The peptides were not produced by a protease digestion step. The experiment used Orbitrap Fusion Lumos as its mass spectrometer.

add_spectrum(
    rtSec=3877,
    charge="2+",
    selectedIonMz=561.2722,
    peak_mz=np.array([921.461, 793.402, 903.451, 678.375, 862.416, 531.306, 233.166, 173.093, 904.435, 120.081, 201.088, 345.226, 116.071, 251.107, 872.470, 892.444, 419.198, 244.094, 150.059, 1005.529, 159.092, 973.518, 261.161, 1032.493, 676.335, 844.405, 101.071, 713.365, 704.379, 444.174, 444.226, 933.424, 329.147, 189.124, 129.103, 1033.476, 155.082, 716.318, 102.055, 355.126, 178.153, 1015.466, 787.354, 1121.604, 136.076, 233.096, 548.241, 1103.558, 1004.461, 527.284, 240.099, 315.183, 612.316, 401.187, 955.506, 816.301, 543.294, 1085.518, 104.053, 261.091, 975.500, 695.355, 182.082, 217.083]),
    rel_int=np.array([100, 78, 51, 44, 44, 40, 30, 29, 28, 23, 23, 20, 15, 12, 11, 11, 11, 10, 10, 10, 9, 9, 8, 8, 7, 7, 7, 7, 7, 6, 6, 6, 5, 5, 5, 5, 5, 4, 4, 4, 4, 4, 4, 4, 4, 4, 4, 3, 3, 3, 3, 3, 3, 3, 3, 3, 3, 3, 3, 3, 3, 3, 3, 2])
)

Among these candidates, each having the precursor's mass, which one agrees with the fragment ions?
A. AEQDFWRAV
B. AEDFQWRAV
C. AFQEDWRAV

A, peptide AEQDFWRAV. The b and y ion matches total 11 for A, 7 for B and 5 for C.

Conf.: confident, 99%
Peaks accounted for: 101.07 = imm Q | 102.06 = imm E | 120.08 = imm F | 159.09 = imm W | 173.09 = a2 | 189.12 = y2 | 201.09 = b2 | 244.09 = internal QD | 329.15 = b3 | 345.23 = y3 | 444.17 = b4 | 531.31 = y4 | 678.38 = y5 | 793.40 = y6 | 903.45 = y7-H2O | 904.44 = y7-NH3 | 921.46 = y7 | 933.42 = b7 | 1004.46 = b8 | 1032.49 = y8-H2O | 1033.48 = y8-NH3
Probably co-isolated: FLWKEPATM/2 at m/z 561.79, with 150.06 = y1 | 251.11 = y2 | 261.16 = b2 | 419.20 = y4 | 548.24 = y5 | 676.34 = y6 | 704.38 = b5 | 862.42 = y7 | 872.47 = b7 | 973.52 = b8 | 975.50 = y8